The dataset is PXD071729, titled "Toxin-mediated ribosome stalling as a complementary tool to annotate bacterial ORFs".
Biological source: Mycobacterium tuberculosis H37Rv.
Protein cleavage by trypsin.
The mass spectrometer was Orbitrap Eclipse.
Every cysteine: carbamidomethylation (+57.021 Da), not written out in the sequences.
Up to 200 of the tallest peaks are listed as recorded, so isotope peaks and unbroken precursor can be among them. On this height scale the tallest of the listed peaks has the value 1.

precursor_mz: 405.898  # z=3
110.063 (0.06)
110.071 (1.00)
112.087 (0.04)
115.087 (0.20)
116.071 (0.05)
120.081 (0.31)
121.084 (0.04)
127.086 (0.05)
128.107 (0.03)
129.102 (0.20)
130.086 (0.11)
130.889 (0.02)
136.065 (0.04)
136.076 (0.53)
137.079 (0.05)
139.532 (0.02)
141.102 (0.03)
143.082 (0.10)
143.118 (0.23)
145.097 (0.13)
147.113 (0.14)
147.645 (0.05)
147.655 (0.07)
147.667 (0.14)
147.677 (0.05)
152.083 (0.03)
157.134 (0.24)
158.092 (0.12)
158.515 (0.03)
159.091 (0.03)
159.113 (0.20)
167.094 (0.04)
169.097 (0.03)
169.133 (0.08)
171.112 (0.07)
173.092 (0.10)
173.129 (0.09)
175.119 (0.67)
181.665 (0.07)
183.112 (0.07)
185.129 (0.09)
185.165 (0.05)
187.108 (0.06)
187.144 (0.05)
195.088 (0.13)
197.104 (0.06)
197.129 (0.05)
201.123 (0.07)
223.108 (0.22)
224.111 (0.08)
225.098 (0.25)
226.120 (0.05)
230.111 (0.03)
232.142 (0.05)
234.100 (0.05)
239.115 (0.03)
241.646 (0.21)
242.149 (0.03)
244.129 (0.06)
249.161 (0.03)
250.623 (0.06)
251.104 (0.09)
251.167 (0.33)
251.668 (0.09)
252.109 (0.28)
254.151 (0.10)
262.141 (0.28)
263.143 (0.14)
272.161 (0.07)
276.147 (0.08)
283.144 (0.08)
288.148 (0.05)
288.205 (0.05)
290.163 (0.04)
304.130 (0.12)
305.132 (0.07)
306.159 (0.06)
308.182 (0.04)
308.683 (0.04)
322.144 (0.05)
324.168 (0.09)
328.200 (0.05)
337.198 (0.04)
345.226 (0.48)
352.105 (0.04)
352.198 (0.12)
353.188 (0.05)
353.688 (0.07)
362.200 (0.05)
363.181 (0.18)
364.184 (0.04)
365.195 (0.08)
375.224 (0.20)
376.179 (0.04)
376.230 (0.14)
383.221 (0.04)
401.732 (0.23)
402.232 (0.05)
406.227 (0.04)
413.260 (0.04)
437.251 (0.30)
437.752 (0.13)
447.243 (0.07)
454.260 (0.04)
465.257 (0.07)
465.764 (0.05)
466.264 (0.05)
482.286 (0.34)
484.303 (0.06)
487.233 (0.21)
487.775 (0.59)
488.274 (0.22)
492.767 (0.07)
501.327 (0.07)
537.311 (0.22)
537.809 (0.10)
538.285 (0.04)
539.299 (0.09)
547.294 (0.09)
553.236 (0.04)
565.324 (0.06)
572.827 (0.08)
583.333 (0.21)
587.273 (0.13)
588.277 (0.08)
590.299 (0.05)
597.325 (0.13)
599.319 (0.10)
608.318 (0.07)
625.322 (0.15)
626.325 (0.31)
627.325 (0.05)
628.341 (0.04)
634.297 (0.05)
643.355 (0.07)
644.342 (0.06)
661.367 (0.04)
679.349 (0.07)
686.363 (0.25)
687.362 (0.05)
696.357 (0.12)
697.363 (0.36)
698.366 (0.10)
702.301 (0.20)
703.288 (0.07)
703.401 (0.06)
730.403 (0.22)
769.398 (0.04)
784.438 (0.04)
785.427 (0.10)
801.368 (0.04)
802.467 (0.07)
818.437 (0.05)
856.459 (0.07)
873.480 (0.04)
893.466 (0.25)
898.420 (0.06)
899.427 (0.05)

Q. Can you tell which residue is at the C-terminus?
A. The residue is arginine (R).

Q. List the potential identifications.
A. AAVTAVSDAVRR, confident

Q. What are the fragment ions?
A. imm R-NH3 112.087 | a2+ 115.087 | b2+ 143.082 | y1-NH3+ 158.092 | y1+ 175.119 | y4++ 251.167 | y4++ M+1 251.668 | int(AVT-H2O) 254.151 | int(AVT) 272.161 | y5++ 308.683 | y6++ 352.198 | y7++ 401.732 | y7++ M+1 402.232 | y3-NH3+ 413.260 | y8++ 437.251 | y8++ M+1 437.752 | y4-NH3+ 484.303 | y9++ 487.775 | y9++ M+1 488.274 | y4+ 501.327 | y10++ 537.311 | y10++ M+1 537.809 | y11++ 572.827 | y6-NH3+ 686.363 | y6-NH3+ M+1 687.362 | b8-H2O+ 697.363 | b8-H2O+ M+1 698.366 | y7-H2O+ 784.438 | y7-NH3+ 785.427 | y7+ 802.467 | y8-NH3+ 856.459
Further peaks fit a co-eluting peptide: HSVYFTHGIR (3+), giving b2+ 225.098 | y2+ 288.205 | b3+ 324.168 | y3+ 345.226 | y4+ 482.286 | b4+ 487.233 | y5+ 583.333 | b5+ 634.297 | y6+ 730.403 | y7+ 893.466